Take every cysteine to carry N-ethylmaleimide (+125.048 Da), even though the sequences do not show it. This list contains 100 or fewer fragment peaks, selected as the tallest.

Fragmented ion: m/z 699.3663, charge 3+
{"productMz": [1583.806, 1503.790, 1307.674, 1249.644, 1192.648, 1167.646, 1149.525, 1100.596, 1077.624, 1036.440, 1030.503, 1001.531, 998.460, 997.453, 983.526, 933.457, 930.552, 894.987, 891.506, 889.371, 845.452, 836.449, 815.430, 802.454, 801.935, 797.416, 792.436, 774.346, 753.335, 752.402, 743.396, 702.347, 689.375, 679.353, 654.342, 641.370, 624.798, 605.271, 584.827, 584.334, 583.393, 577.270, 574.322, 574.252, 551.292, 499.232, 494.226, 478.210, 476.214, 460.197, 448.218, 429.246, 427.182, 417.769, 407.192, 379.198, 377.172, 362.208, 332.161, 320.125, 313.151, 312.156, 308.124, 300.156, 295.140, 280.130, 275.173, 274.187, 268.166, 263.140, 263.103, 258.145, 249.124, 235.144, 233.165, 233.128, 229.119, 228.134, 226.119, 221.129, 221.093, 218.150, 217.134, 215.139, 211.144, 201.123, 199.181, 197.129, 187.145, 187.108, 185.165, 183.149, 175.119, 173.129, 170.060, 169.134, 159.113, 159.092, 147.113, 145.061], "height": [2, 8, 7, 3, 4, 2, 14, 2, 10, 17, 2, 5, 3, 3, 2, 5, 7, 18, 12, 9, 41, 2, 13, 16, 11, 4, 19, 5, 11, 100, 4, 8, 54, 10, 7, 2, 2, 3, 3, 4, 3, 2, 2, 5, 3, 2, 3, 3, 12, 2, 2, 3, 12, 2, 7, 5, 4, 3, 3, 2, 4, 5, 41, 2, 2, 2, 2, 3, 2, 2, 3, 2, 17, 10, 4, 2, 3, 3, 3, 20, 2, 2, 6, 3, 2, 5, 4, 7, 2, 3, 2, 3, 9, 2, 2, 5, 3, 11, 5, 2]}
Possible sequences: {"SGYVSVPVDDFKIPVW(+3.99)QR": "85%"}
Chemical formula: C97H146N24O28
Calculated mass: 2095.0738 Da
Share of listed intensity explained: 60%
Residues whose order the peaks leave open: S1-G2, P7-V8, P14-Q17
Peak annotations: y1 (175.119); y5 (689.375); y6 (802.454); y7 (930.552); y8 (1077.624); y9 (1192.648); y10 (1307.674); y10^2 (654.342); y12 (1503.790); y12^2 (752.402); y13^2 (801.935); y14^2 (845.452); y15^2 (894.987); b2 (145.061); b3 (308.124); b4 (407.192); b5 (494.226); y12-18^2 (743.396); y14-18^2 (836.449); b5-18 (476.214); a3 (280.130); a4 (379.198); internal-VS-28 (159.113); internal-VP-28 (169.134); internal-IP-28 (183.149); internal-VS (187.108); internal-VP (197.129); internal-IP (211.144); internal-GY (221.093); internal-YV-28 (235.144); internal-DF (263.103); internal-YV (263.140); internal-PVD (312.156); internal-PVDD (427.182); internal-PVDDF (574.252); internal-PVDDFK (702.347); imm(W) (159.092)

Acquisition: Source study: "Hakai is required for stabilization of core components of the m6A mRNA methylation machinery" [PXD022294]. In terms of species, the sample is from Drosophila melanogaster. Experimental condition: strain: S2R+; material: cells; genotype: control knockdown (lacZ dsRNA). Digestion was done with trypsin. Run on Q Exactive Plus, fragmented with HCD.